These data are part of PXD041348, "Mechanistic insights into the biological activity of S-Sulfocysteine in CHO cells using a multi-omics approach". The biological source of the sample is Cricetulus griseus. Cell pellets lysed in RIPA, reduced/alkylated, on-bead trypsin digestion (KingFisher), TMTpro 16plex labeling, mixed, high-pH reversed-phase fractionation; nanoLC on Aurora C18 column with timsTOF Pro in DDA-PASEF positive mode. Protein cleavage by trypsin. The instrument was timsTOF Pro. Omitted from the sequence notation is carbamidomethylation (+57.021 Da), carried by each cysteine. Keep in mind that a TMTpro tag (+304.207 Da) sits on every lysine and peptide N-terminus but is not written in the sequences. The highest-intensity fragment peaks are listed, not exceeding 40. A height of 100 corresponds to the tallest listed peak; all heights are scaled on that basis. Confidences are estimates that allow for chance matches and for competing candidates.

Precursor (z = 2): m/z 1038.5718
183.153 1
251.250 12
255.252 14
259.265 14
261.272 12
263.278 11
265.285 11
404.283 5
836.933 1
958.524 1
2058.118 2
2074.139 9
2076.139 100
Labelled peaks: 404.28 b1, 836.93 y11²⁺, 958.52 y5, 2076.14 p
Top candidate: VPLNQFDFSWSK - 0.60; or another sequence or form - 0.40